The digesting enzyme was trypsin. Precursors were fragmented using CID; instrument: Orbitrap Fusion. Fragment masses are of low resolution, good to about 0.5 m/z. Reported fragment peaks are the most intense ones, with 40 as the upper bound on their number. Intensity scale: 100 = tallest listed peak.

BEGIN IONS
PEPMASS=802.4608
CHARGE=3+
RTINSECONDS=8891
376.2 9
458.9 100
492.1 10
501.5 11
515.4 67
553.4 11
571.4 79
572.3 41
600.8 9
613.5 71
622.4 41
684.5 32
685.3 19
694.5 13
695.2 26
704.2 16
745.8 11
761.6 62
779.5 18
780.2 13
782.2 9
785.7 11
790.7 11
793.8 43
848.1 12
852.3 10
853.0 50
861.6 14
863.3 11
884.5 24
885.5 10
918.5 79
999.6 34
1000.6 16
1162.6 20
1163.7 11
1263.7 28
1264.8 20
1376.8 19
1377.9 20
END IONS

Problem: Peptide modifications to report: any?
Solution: Yes, the following: a TMT 6/10/11-plex tag on the N-terminus.

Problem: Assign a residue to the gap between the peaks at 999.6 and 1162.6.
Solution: The step is 163.0; tyrosine (Y) has residue mass 163.1 and matches it.

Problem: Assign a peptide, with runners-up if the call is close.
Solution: [+229.1629]-LPLPEHIITYDSILPDIAR 99%

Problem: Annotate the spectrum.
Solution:
458.9,b6^2+
571.4,y5
613.5,b9-H2O^2+
515.4,b7^2+
761.6,b11^2+
622.4,b9^2+
999.6,y9
684.5,y6
1263.7,y11
695.2,b10-H2O^2+
884.5,y8
1264.8,y11 isotope
1162.6,y10
1376.8,y12
779.5,b5
704.2,b10^2+
1000.6,y9 isotope
861.6,b13^2+
1163.7,y10 isotope
745.8,y13^2+
553.4,b3
885.5,y8 isotope

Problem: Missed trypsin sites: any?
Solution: No missed sites.